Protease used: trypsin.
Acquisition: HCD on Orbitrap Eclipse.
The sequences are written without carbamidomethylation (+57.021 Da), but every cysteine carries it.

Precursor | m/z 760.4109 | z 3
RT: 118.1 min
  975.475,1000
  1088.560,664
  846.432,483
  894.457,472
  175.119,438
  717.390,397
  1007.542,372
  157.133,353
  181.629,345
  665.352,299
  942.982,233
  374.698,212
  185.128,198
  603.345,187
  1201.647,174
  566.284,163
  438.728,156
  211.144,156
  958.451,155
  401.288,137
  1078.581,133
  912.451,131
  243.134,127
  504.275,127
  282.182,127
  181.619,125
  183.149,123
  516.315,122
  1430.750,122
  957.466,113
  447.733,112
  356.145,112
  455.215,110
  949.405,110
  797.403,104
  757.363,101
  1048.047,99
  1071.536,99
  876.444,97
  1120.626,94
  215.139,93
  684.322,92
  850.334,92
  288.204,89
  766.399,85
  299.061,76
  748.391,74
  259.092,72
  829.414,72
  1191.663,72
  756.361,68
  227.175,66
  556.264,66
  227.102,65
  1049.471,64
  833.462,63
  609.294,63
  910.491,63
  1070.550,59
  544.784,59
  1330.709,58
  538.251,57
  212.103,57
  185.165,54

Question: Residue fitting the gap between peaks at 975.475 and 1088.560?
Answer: Peak-to-peak difference 113.085; matches leucine or isoleucine (L/I), residue mass 113.084.

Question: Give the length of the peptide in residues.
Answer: The peptide is 20 residues long.

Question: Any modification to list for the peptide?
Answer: No modification to report.

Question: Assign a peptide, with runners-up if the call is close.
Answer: AIPLPEEVTQILEENSDLIR, high, 99%

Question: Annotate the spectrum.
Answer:
* 975.475 = y8
* 1088.560 = y9
* 846.432 = y7
* 894.457 = y15 2+
* 175.119 = y1
* 717.390 = y6
* 157.133 = a2
* 665.352 = y11 2+
* 942.982 = y16 2+
* 185.128 = b2
* 603.345 = y5
* 1201.647 = y10
* 566.284 = internal PLPEE
* 211.144 = internal IP
* 958.451 = y8-NH3
* 401.288 = y3
* 1078.581 = b10
* 243.134 = internal LE
* 282.182 = b3
* 183.149 = internal IP-CO
* 516.315 = y4
* 1430.750 = y12
* 957.466 = y8-H2O
* 356.145 = internal PEE
* 455.215 = internal PEEV
* 1048.047 = y18 2+
* 1071.536 = y9-NH3
* 215.139 = internal LE-CO
* 684.322 = internal PEEVTQ
* 288.204 = y2
* 259.092 = internal EE
* 829.414 = y7-NH3
* 1191.663 = b11
* 227.175 = internal IL
* 556.264 = internal PEEVT
* 227.102 = internal PE
* 1070.550 = y9-H2O
* 544.784 = y9 2+

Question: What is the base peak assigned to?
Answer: The peak at m/z 975.475 is the ion y8, which here means the last 8 residues (EENSDLIR), charge 1+.